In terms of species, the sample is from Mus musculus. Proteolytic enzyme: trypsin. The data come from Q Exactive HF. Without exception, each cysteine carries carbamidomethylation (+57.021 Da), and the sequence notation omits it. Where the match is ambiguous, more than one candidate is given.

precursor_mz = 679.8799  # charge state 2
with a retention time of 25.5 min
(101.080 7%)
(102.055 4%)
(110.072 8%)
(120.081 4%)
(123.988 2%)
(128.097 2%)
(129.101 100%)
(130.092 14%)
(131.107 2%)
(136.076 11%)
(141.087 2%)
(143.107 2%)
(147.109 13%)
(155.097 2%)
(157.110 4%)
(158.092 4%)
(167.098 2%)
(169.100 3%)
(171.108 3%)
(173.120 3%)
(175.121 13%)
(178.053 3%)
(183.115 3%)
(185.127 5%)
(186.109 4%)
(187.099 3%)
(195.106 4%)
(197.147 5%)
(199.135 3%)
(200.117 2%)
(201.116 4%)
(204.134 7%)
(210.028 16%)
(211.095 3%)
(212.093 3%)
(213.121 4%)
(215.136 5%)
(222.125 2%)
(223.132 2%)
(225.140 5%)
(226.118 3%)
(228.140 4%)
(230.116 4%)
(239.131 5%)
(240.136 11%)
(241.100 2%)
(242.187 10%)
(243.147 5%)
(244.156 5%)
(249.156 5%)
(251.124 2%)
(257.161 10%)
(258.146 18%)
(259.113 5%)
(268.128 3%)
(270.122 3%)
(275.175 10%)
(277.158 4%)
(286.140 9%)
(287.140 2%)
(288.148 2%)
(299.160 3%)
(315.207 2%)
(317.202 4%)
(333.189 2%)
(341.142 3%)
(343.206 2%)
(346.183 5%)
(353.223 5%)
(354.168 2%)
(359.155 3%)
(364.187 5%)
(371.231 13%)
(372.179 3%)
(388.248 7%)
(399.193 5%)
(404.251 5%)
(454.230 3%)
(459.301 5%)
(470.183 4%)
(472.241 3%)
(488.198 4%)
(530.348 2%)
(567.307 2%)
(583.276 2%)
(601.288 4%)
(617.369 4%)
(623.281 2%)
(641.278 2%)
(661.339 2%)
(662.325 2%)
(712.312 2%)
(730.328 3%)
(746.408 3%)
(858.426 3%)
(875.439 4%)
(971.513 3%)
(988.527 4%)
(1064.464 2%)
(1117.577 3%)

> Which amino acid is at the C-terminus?
Lysine (K).

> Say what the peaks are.
275.175 -> y2 | 388.248 -> y3 | 459.301 -> y4 | 617.369 -> y6 | 746.408 -> y7 | 875.439 -> y8 | 988.527 -> y9 | 1117.577 -> y10 | 242.187 -> b2 | 371.231 -> b3 | 971.513 -> b9 | 129.101 -> y1-H2O | 257.161 -> y2-H2O | 258.146 -> y2-NH3 | 858.426 -> y8-NH3 | 353.223 -> b3-H2O | 102.055 -> imm E

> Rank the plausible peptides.
LKELEESAAIQK
Assignment confidence: 99%

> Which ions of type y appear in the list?
y2, y3, y4, y6, y7, y8, y9 and y10.